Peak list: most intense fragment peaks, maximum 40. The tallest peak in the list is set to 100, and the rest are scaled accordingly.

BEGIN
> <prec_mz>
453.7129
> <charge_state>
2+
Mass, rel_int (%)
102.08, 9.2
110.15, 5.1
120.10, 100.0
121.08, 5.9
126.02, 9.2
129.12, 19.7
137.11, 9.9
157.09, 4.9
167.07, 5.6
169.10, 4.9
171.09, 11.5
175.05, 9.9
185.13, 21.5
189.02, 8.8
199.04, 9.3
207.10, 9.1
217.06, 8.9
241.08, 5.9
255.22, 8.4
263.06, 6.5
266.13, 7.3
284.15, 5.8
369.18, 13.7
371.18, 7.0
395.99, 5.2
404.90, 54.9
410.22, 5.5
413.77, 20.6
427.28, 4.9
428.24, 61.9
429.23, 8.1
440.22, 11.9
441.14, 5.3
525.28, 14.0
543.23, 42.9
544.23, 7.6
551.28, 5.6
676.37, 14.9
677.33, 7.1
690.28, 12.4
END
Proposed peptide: ESFDGSVR(+10)
Probability: 99%
Other contenders: none found
Modifications: a heavy SILAC label on R8 | Formula: C31[13C]6H57N7[15N]4O15 | Calculated monoisotopic mass: 905.4118 Da | Intensity explained: 57% | Protein: Nucleolin (NCL, P19338)
Peak assignments:
a1	102.08
immonium F	120.10
y1-H2O	167.07
y1	185.13
a2	189.02
b2-H2O	199.04
b2	217.06
y2-H2O	266.13
y2	284.15
y3	371.18
y4-H2O	410.22
y4	428.24
y4 iso1	429.23
y5-H2O	525.28
y5	543.23
y5 iso1	544.23
y6	690.28

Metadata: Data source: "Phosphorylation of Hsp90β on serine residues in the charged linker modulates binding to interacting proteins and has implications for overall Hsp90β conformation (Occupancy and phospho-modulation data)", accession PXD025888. Organism of origin: Homo sapiens. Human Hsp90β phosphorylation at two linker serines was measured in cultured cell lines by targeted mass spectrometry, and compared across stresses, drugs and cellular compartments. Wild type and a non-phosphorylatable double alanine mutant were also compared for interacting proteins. Acquired on Orbitrap Fusion. Fragment m/z values are accurate only to about 0.5.